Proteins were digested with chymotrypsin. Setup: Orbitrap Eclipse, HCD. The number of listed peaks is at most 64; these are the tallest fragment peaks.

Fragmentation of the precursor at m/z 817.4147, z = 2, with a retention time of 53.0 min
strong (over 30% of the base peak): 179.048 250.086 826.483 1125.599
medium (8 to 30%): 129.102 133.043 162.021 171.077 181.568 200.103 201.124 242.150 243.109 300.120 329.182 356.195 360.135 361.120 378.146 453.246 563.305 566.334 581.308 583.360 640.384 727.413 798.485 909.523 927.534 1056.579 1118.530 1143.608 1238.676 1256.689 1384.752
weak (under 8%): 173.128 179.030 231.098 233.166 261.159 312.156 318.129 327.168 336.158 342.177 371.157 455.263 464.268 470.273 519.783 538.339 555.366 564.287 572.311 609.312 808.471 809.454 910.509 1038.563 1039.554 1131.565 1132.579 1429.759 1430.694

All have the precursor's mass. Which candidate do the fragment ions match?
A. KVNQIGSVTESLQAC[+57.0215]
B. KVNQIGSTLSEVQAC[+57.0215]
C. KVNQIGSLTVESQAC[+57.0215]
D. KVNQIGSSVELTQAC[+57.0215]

The answer is A.

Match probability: 85%
Lower-ranked matches: KVNQIGSVTESIQAC[+57.0215] (confidence 10%)
Ions assigned (first sequence): 179.05: y1 +C[+57.0215], 250.09: y2 +A, 378.15: y3 +Q, 470.27: b4, 583.36: b5 +I, 640.38: b6 +G, 727.41: b7 +S, 826.48: b8 +V, 927.53: b9 +T, 464.27: b9 2+, 1056.58: b10 +E, 1143.61: b11 +S, 572.31: b11 2+, 1256.69: b12 +L, 1384.75: b13 +Q, 360.14: y3-H2O, 361.12: y3-NH3, 453.25: b4-NH3, 566.33: b5-NH3, 808.47: b8-H2O, 809.45: b8-NH3, 909.52: b9-H2O, 910.51: b9-NH3, 455.26: b9-H2O 2+, 1038.56: b10-H2O, 1039.55: b10-NH3, 519.78: b10-H2O 2+, 1125.60: b11-H2O, 563.31: b11-H2O 2+, 1238.68: b12-H2O, 555.37: a5, 798.49: a8, 173.13: internal VT-CO, 200.10: internal QA, 201.12: internal VT, 231.10: internal TE, 242.15: internal QI, 243.11: internal NQ, 329.18: internal SLQ, 342.18: internal VNQ, 356.20: internal NQI, 133.04: immonium C(cam)